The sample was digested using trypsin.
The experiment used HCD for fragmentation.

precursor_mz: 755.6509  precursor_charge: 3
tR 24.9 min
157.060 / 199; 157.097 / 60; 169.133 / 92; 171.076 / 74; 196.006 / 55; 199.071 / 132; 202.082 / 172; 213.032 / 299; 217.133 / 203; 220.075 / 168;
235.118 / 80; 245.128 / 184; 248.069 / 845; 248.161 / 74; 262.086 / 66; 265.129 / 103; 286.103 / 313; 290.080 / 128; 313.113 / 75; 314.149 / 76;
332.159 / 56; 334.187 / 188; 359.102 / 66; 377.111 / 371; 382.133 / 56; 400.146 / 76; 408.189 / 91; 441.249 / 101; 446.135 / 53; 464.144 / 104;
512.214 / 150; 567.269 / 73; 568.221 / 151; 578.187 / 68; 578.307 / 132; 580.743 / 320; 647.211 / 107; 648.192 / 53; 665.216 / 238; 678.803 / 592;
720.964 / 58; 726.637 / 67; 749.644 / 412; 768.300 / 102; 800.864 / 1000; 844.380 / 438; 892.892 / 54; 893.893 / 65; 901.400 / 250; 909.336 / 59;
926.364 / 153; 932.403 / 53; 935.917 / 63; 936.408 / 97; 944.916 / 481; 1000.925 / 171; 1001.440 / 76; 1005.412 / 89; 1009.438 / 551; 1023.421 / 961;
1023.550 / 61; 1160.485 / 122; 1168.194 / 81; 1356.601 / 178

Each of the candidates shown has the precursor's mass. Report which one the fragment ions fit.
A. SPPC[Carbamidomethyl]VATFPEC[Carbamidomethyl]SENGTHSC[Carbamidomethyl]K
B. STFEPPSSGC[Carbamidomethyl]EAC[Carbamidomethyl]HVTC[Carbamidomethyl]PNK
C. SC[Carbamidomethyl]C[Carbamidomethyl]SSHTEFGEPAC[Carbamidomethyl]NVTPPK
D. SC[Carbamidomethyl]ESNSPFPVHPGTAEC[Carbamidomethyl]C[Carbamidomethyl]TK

D fits best. b and y ions matched in the spectrum: 1 for A, 0 for B, 2 for C and 22 for D.

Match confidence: 0.99
Assigned peaks: {"202.082": "int(SN)", "217.133": "int(PF-CO)", "220.075": "a2", "235.118": "int(HP)", "245.128": "int(PF)", "248.069": "b2", "248.161": "y2", "262.086": "int(C[Carbamidomethyl]T)", "290.080": "int(C[Carbamidomethyl]E)", "314.149": "int(SPF-H2O)", "332.159": "int(SPF)", "334.187": "int(PVH)", "359.102": "b3-H2O", "377.111": "b3", "408.189": "y3", "441.249": "int(PFPV)", "446.135": "b4-H2O", "464.144": "b4", "512.214": "y9 2+", "568.221": "y4", "578.187": "b5", "578.307": "int(PFPVH)", "580.743": "y10 2+", "647.211": "b6-H2O", "648.192": "b6-NH3", "665.216": "b6", "678.803": "y12 2+", "726.637": "y19 3+", "749.644": "precursor-H2O 3+", "768.300": "y6", "800.864": "y14 2+", "844.380": "y15 2+", "892.892": "y16-NH3 2+", "901.400": "y16 2+", "909.336": "b8", "926.364": "y8", "935.917": "y17-H2O 2+", "936.408": "y17-NH3 2+", "944.916": "y17 2+", "1000.925": "y18-NH3 2+", "1005.412": "y9-H2O", "1009.438": "y18 2+", "1023.421": "y9", "1160.485": "y10", "1356.601": "y12"}